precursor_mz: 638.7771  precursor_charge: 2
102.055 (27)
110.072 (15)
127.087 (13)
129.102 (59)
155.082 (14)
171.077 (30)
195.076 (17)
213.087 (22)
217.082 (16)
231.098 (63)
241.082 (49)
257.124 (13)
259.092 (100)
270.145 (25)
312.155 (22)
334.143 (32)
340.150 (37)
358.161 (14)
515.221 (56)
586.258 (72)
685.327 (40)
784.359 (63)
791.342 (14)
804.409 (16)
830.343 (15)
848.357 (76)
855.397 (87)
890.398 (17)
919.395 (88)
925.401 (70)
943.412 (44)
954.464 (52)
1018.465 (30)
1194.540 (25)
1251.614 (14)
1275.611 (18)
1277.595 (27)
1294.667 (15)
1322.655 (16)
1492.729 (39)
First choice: EEVAGGREDPM(+15.99)A [probable]
PTMs: oxidation on M11
Calculated monoisotopic mass: 1275.5401 Da
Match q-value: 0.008
From protein: Ameloblastin (AMBN, Q9NP70)
Measured neutral mass: 1275.540 Da
Residues the ladder does not order: G6-D9, P10-A12
Peak identities:
* 334.143 = y3
* 791.342 = y7
* 848.357 = y8
* 919.395 = y9
* 1018.465 = y10
* 259.092 = b2
* 358.161 = b3
* 943.412 = b9
* 270.145 = y3-CH4SO
* 784.359 = y8-CH4SO
* 830.343 = y8-H2O
* 855.397 = y9-CH4SO
* 954.464 = y10-CH4SO
* 241.082 = b2-H2O
* 340.150 = b3-H2O
* 925.401 = b9-H2O
* 102.055 = a1
* 231.098 = a2
* 213.087 = internal DP

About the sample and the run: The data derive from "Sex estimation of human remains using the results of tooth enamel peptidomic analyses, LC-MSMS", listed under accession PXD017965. The sample under study is from Homo sapiens. Conditions of this sample: material: tooth enamel (archaeological remains). There was no protease digestion in this experiment. Data were collected on Q Exactive.